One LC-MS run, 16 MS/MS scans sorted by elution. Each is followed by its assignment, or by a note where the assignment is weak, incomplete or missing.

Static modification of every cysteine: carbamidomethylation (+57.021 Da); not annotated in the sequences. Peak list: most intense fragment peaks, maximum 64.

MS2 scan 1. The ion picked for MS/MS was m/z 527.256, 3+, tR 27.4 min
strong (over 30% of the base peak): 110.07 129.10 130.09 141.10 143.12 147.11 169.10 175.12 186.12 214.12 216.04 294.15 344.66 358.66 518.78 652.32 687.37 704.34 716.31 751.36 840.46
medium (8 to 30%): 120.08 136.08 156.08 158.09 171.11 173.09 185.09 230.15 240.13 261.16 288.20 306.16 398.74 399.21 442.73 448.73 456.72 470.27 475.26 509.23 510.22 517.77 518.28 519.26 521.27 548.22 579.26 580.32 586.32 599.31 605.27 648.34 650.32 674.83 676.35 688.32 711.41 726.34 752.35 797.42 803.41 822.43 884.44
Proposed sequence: (+26.02)-AAHSEGHITAGLDM(+15.99)K
Est. probability: 85%
Calculated monoisotopic mass: 1578.7460 Da
Peak identities: 110.07 = imm H; 129.10 = y1-H2O; 130.09 = y1-NH3; 141.10 = a2; 147.11 = y1; 169.10 = b2; 230.15 = y2-CH4SO; 294.15 = y2; 306.16 = b3; 358.66 = b7++; 456.72 = b9-H2O++; 586.32 = y6-CH4SO; 650.32 = y6; 687.37 = y7-CH4SO; 688.32 = a7; 716.31 = b7; 751.36 = y7

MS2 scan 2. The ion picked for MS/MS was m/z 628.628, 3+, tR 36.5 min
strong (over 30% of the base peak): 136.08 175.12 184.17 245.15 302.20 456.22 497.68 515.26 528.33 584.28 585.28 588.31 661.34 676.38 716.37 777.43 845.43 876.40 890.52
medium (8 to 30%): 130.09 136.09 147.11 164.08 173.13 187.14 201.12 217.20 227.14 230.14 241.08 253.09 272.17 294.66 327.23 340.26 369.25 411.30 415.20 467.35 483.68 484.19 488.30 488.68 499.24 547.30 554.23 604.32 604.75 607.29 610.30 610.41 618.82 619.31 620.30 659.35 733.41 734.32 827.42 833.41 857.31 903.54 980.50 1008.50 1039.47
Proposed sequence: (+26.02)-HNNCM(+15.99)ASHLTPAVYAR
Est. probability: 35%
Peak identities: 136.08 = imm Y; 136.09 = a1; 164.08 = b1; 175.12 = y1; 488.68 = b8-H2O++; 497.68 = b8++; 554.23 = b9++; 604.75 = b10++; 659.35 = y6-NH3; 676.38 = y6; 777.43 = y7; 857.31 = b7; 890.52 = y8

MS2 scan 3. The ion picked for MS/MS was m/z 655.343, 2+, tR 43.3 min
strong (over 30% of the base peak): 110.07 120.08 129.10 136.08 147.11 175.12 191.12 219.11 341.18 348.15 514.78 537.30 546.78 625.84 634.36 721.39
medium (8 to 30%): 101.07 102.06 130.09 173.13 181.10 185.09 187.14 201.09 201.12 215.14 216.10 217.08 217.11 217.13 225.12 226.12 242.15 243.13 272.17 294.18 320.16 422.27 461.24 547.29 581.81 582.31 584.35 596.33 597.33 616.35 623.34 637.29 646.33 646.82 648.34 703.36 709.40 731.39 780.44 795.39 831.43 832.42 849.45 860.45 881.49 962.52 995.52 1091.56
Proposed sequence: FAELQSPN(+0.98)KFK
Est. probability: 98%
Calculated monoisotopic mass: 1308.6714 Da
Peak identities: 101.07 = imm Q; 102.06 = imm E; 120.08 = imm F; 129.10 = y1-H2O; 130.09 = y1-NH3; 147.11 = y1; 185.09 = internal-SP; 191.12 = a2; 201.09 = internal-AE; 215.14 = internal-EL-CO; 216.10 = internal-QS; 219.11 = b2; 225.12 = internal-EL-H2O; 242.15 = internal-LQ; 243.13 = internal-EL; 294.18 = y2; 320.16 = a3; 341.18 = internal-PN(+0.98)K; 348.15 = b3; 422.27 = y3; 461.24 = b4; 537.30 = y4; 581.81 = y10++; 634.36 = y5; 646.33 = parent-H2O++; 646.82 = parent-NH3++; 721.39 = y6; 831.43 = y7-H2O; 832.42 = y7-NH3; 849.45 = y7; 962.52 = y8; 1091.56 = y9

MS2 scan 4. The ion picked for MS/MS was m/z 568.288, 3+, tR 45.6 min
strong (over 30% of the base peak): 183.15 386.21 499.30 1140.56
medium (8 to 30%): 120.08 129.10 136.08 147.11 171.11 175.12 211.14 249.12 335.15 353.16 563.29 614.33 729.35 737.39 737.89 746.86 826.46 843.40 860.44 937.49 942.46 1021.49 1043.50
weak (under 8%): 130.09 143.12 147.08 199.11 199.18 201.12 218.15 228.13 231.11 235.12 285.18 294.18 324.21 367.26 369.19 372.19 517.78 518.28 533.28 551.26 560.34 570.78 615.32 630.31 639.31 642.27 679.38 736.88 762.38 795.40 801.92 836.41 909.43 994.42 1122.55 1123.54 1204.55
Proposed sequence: (+26.02)-ALSQHPTVNDDLPNR
Est. probability: 85%
Calculated monoisotopic mass: 1701.8434 Da
Peak identities: 171.11 = internal-PT-CO; 175.12 = y1; 183.15 = a2; 199.11 = internal-PT; 201.12 = internal-LS; 211.14 = b2; 235.12 = internal-HP; 335.15 = internal-SQH-H2O; 353.16 = internal-SQH; 369.19 = y3-NH3; 372.19 = b7-H2O++; 386.21 = y3; 499.30 = y4; 563.29 = b5; 570.78 = y10++; 614.33 = y5; 630.31 = y11-H2O++; 639.31 = y11++; 642.27 = internal-PTVNDD; 729.35 = y6; 746.86 = y13++; 843.40 = y7; 942.46 = y8; 1043.50 = y9; 1122.55 = y10-H2O; 1123.54 = y10-NH3; 1140.56 = y10; 1204.55 = b11

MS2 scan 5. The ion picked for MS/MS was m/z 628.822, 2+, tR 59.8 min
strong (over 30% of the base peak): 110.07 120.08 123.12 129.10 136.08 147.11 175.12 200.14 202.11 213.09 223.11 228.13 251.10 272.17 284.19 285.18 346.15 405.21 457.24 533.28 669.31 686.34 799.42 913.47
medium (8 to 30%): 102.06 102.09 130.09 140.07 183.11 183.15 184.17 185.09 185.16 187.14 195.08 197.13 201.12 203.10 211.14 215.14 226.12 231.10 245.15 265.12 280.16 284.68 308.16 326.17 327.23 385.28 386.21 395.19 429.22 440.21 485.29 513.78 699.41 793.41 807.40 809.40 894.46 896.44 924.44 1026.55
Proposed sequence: ETLNLH(+15.99)FNPR
Est. probability: 90%
Calculated monoisotopic mass: 1255.6309 Da
Peak identities: 102.06 = a1; 110.07 = imm H; 120.08 = imm F; 175.12 = y1; 187.14 = internal-TL-CO; 197.13 = internal-TL-H2O; 200.14 = internal-LN-CO; 203.10 = a2; 213.09 = b2-H2O; 215.14 = internal-TL; 228.13 = internal-LN; 231.10 = b2; 272.17 = y2; 326.17 = b3-H2O; 386.21 = y3; 440.21 = b4-H2O; 457.24 = y7++; 513.78 = y8++; 533.28 = y4; 669.31 = y5-NH3; 686.34 = y5; 799.42 = y6; 896.44 = y7-NH3; 913.47 = y7; 1026.55 = y8

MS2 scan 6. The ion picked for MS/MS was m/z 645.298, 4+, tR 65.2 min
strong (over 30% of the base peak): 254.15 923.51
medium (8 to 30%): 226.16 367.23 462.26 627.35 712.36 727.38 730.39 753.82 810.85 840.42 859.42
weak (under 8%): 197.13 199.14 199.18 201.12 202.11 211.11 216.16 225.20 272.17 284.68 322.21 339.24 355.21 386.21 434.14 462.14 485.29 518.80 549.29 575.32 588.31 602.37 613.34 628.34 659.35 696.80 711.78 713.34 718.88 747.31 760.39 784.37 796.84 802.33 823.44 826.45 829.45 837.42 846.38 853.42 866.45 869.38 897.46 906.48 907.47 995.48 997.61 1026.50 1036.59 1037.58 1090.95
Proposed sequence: VVTVFSVADGYSENNVFYGHHAK and a calcium ion in place of two protons (+37.947 Da), position not fixed by the fragments
Est. probability: 40%
Peak identities: 199.14 = b2; 201.12 = y2-NH3; 355.21 = y3; 549.29 = y5; 802.33 = y13++; 859.42 = y7

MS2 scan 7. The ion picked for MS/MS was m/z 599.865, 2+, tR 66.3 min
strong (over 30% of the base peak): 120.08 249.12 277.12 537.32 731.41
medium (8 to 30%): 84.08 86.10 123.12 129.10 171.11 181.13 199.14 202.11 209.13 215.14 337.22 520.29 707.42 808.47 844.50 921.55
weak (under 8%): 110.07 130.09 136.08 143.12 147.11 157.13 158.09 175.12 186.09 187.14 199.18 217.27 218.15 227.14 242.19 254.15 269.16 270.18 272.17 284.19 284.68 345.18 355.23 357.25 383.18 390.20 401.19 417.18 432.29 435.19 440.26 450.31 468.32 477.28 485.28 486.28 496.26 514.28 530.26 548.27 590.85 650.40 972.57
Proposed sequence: (+42.01)-ALKIPAMTIAK
Est. probability: 80%
Peak identities: 84.08 = imm K-NH3; 86.10 = imm L/I; 129.10 = y1-H2O; 130.09 = y1-NH3; 147.11 = y1; 199.14 = a2; 209.13 = b2-H2O; 218.15 = y2; 227.14 = b2; 337.22 = b3-H2O; 355.23 = b3; 401.19 = internal-PAMT; 432.29 = y4; 450.31 = b4-H2O; 468.32 = b4; 590.85 = parent-H2O++; 731.41 = y7; 844.50 = y8

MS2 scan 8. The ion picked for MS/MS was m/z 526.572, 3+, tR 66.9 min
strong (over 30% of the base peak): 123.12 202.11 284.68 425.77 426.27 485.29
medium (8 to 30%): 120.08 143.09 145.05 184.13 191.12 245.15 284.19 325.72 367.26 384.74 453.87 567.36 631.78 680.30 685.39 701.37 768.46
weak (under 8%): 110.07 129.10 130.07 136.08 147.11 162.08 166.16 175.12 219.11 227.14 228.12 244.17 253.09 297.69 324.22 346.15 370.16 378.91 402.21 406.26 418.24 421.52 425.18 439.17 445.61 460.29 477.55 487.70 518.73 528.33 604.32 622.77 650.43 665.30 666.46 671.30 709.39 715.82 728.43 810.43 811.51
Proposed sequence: FAPPEAPEPWSGVR with a calcium ion in place of two protons (+37.947 Da); the site is not settled
Est. probability: 75%
Peak identities: 120.08 = imm F; 175.12 = y1; 191.12 = a2; 219.11 = b2; 418.24 = y4; 421.52 = y11+++; 453.87 = y12+++; 477.55 = y13+++; 518.73 = y9++; 604.32 = y5; 622.77 = y11-H2O++; 631.78 = y11++; 671.30 = y12-H2O++; 680.30 = y12++; 701.37 = y6; 715.82 = y13++

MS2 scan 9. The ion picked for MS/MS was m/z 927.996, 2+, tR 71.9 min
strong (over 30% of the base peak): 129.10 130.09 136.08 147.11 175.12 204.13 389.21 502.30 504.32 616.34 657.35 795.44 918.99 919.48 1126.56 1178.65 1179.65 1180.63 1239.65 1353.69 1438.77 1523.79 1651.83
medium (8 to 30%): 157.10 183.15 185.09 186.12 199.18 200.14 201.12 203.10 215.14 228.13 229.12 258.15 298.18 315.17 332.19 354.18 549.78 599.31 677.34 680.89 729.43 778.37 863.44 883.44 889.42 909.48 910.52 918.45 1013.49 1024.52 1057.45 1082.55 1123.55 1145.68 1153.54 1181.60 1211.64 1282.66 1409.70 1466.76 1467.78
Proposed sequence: IH(+15.99)NDVDRFLINLGQGK
Est. probability: 65%
Peak identities: 129.10 = y1-H2O; 130.09 = y1-NH3; 147.11 = y1; 186.12 = y2-H2O; 200.14 = internal-IN-CO; 204.13 = y2; 228.13 = internal-IN; 315.17 = y3-NH3; 332.19 = y3; 389.21 = y4; 502.30 = y5; 599.31 = y6-NH3; 616.34 = y6; 677.34 = b11++; 729.43 = y7; 918.99 = parent-H2O++; 919.48 = parent-NH3++; 1013.49 = b8; 1126.56 = b9; 1145.68 = y10; 1239.65 = b10; 1353.69 = b11; 1438.77 = a12; 1466.76 = b12; 1523.79 = b13; 1651.83 = b14

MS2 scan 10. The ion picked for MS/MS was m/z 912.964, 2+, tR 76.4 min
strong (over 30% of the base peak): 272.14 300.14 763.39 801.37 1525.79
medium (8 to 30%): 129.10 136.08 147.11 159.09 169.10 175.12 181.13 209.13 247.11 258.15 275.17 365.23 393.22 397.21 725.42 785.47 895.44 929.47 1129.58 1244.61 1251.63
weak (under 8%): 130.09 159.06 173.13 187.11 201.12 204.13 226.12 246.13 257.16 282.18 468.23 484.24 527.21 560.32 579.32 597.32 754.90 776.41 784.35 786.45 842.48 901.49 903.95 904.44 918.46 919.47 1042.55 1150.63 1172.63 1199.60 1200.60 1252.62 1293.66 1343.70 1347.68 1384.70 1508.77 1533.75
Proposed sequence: (+26.02)-CIPALDSLKPANEDQK
Est. probability: 90%
Calculated monoisotopic mass: 1823.9087 Da
Peak identities: 129.10 = y1-H2O; 130.09 = y1-NH3; 147.11 = y1; 159.06 = a1; 169.10 = internal-PA; 173.13 = internal-SL-CO; 201.12 = internal-SL; 257.16 = y2-H2O; 258.15 = y2-NH3; 272.14 = a2; 275.17 = y2; 282.18 = internal-IPA; 300.14 = b2; 397.21 = internal-PALD; 468.23 = b4; 484.24 = internal-PALDS; 527.21 = internal-PANED; 597.32 = internal-PALDSL; 763.39 = y14++; 784.35 = y7-NH3; 801.37 = y7; 903.95 = parent-H2O++; 904.44 = parent-NH3++; 929.47 = y8; 1042.55 = y9; 1129.58 = y10; 1244.61 = y11; 1508.77 = y14-NH3; 1525.79 = y14

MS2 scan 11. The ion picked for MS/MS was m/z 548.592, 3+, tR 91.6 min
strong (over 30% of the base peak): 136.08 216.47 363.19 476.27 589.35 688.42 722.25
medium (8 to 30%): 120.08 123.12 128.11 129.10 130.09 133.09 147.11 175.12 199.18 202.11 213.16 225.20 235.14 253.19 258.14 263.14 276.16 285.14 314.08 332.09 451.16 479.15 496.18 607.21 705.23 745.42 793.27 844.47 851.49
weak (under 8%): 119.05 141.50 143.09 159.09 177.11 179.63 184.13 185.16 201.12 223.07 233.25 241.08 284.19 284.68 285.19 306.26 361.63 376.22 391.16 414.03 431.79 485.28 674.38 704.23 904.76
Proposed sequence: (+42.01)-CEFQDAYVLLSEK
Est. probability: 90%
Calculated monoisotopic mass: 1642.7549 Da
Peak identities: 120.08 = imm F; 129.10 = y1-H2O; 130.09 = y1-NH3; 136.08 = imm Y; 147.11 = y1; 185.16 = internal-VL-CO; 201.12 = internal-LS; 213.16 = internal-VL; 235.14 = internal-YV-CO; 258.14 = y2-H2O; 263.14 = internal-YV; 276.16 = y2; 314.08 = b2-H2O; 332.09 = b2; 363.19 = y3; 376.22 = internal-YVL; 391.16 = internal-FQD; 451.16 = a3; 476.27 = y4; 479.15 = b3; 589.35 = y5; 607.21 = b4; 688.42 = y6; 704.23 = b5-H2O; 722.25 = b5; 793.27 = b6; 851.49 = y7

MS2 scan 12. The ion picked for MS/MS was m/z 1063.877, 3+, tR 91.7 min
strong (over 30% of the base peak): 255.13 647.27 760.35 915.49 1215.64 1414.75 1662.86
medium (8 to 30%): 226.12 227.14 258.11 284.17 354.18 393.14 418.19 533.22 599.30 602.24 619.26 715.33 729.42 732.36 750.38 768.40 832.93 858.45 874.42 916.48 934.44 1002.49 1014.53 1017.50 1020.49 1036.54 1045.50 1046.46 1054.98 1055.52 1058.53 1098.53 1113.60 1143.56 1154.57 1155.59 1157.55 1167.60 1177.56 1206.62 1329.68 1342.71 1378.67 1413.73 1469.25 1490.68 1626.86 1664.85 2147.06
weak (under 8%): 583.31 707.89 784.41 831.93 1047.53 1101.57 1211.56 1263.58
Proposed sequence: (+26.02)-LDYDNIPTVVFSHPPIGTVGLTEDEAVHK
Est. probability: 40%
Peak identities: 227.14 = a2; 255.13 = b2; 284.17 = y2; 393.14 = internal-YDN; 418.19 = b3; 533.22 = b4; 583.31 = y5; 599.30 = y11++; 647.27 = b5; 760.35 = b6; 831.93 = y16++; 1017.50 = y19++; 1058.53 = y20-NH3++; 1098.53 = y10; 1206.62 = y23-H2O++; 1215.64 = y23++; 1662.86 = y16

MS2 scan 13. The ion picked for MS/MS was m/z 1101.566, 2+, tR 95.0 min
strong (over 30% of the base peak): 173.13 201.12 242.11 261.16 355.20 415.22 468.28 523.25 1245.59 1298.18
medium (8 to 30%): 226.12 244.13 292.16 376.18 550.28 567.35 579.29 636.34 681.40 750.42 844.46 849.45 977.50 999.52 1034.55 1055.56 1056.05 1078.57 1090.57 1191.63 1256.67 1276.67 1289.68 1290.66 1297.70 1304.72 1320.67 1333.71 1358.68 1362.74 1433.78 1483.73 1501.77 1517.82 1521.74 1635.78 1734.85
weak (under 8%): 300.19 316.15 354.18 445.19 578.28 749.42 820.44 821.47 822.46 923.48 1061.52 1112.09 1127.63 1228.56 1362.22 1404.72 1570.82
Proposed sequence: (+26.02)-TNLIVNYLPQNMTQEELR
Est. probability: 40%
Peak identities: 242.11 = b2; 355.20 = b3; 468.28 = b4; 567.35 = b5; 681.40 = b6; 844.46 = b7; 1228.56 = y10-NH3; 1245.59 = y10; 1358.68 = y11; 1521.74 = y12; 1635.78 = y13; 1734.85 = y14

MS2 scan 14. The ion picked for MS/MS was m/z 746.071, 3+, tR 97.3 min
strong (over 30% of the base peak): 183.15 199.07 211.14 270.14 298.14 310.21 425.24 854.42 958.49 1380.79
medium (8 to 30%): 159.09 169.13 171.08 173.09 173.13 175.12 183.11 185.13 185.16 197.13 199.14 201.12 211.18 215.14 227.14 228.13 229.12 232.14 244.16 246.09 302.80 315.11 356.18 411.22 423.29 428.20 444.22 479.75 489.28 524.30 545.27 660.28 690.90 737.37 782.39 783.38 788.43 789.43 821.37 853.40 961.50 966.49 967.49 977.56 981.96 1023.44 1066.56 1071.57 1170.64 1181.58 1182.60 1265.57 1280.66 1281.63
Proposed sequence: (+26.02)-DGVINMSIPIVLPVSADDKAR
Est. probability: 40%
Peak identities: 171.08 = a2; 175.12 = y1; 199.07 = b2; 270.14 = a3; 298.14 = b3; 310.21 = internal-PIV; 411.22 = b4; 423.29 = internal-IPIV; 479.75 = y9++; 489.28 = y4; 690.90 = y13++; 958.49 = y9; 1066.56 = b10; 1071.57 = y10; 1170.64 = y11; 1380.79 = y13

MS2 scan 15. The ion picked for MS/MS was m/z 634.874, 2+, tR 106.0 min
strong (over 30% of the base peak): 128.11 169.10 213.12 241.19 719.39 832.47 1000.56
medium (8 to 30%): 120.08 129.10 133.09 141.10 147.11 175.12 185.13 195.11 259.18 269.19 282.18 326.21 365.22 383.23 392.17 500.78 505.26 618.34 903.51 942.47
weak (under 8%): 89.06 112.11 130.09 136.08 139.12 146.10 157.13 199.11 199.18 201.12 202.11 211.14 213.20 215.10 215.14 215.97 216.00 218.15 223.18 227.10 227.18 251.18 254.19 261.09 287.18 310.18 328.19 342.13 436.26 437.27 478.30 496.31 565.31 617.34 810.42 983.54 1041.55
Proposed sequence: (+42.01)-LLPAITILGCR
Est. probability: 70%
Peak identities: 128.11 = a1; 141.10 = internal-PA-CO; 157.13 = internal-AI-CO; 169.10 = internal-PA; 175.12 = y1; 185.13 = internal-AI; 199.18 = internal-IL-CO; 211.14 = internal-LP; 215.14 = internal-IT; 227.18 = internal-IL; 241.19 = a2; 251.18 = b2-H2O; 269.19 = b2; 282.18 = internal-LPA; 383.23 = internal-PAIT; 392.17 = y3; 496.31 = internal-PAITI; 500.78 = y9++; 505.26 = y4; 618.34 = y5; 719.39 = y6; 832.47 = y7; 903.51 = y8; 983.54 = y9-NH3; 1000.56 = y9

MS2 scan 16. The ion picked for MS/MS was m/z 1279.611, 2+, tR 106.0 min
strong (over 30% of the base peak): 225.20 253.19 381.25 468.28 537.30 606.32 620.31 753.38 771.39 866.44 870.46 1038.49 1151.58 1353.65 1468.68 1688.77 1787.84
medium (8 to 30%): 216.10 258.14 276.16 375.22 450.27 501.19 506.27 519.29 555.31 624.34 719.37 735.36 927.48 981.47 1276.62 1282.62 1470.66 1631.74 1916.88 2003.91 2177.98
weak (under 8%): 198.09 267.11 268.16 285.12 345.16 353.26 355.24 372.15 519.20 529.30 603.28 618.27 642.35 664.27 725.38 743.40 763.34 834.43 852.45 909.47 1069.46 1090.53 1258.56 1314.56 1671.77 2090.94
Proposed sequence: (+26.02)-ILQSSSEVGYDAMLGDFVNMVEK
Est. probability: 90%
Calculated monoisotopic mass: 2557.2080 Da
Peak identities: 198.09 = internal-QS-H2O; 216.10 = internal-QS; 225.20 = a2; 253.19 = b2; 258.14 = y2-H2O; 276.16 = y2; 345.16 = internal-VNM; 353.26 = a3; 375.22 = y3; 381.25 = b3; 450.27 = b4-H2O; 468.28 = b4; 506.27 = y4; 537.30 = b5-H2O; 555.31 = b5; 603.28 = y5-NH3; 620.31 = y5; 624.34 = b6-H2O; 642.35 = b6; 719.37 = y6; 743.40 = a7; 753.38 = b7-H2O; 771.39 = b7; 852.45 = b8-H2O; 866.44 = y7; 870.46 = b8; 909.47 = b9-H2O; 927.48 = b9; 981.47 = y8; 1038.49 = y9; 1090.53 = b10; 1151.58 = y10; 1276.62 = b12; 1282.62 = y11; 1353.65 = y12; 1468.68 = y13; 1631.74 = y14; 1688.77 = y15; 1787.84 = y16; 1916.88 = y17; 2003.91 = y18; 2090.94 = y19; 2177.98 = y20

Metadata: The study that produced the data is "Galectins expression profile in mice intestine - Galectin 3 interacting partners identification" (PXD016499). Taxon: Mus musculus. Sample conditions: strain: C57BL/6; material: jejunum enterocytes. The peptides result from digestion with trypsin. Fragmentation mode: HCD.